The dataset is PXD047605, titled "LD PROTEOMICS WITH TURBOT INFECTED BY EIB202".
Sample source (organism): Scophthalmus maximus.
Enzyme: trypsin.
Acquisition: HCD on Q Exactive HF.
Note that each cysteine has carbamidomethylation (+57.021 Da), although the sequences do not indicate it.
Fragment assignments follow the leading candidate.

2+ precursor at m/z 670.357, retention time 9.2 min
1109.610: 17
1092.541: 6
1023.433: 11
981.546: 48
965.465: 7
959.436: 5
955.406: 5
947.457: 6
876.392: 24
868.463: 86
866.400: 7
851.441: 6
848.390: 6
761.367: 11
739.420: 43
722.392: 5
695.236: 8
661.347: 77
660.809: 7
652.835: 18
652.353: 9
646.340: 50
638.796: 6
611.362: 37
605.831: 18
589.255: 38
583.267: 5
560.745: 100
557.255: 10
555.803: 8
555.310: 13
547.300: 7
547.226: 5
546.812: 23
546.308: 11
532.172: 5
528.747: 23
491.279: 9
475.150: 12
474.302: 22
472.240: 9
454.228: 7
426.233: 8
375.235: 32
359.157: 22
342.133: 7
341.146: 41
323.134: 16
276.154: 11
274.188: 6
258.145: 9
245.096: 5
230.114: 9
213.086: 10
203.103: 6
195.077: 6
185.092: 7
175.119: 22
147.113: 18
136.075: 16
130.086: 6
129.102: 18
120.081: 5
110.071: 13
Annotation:
| m/z | ion |
|---|---|
| 175.119 | y1 |
| 274.188 | y2 |
| 375.235 | y3 |
| 474.302 | y4 |
| 611.362 | y5 |
| 739.420 | y6 |
| 868.463 | y7 |
| 981.546 | y8 |
| 491.279 | y8 2+ |
| 1109.610 | y9 |
| 555.310 | y9 2+ |
| 605.831 | y10 2+ |
| 359.157 | b3 |
| 472.240 | b4 |
| 866.400 | b7 |
| 965.465 | b8 |
| 722.392 | y6-NH3 |
| 851.441 | y7-NH3 |
| 213.086 | b2-H2O |
| 341.146 | b3-H2O |
| 342.133 | b3-NH3 |
| 454.228 | b4-H2O |
| 583.267 | b5-H2O |
| 848.390 | b7-H2O |
| 947.457 | b8-H2O |
| 203.103 | a2 |
| 661.347 | prec-H2O 2+ |
| 230.114 | int. TQ |
| 110.071 | imm(H) |
Assignment: ETQIEQHVTVR
Probability correct: 90%
Chemical formula: C56H94N18O20; Calculated monoisotopic mass: 1338.6892 Da; Cleavages seen: 10 of 10; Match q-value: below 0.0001; Residues whose order the peaks leave open: none
Likely also present: YGPM[Oxidation]DDPSSVEK (2+), giving y1 147.113, y2 276.154, y6 646.340, b6 695.236, y7 761.367, y8 876.392, y9 1023.433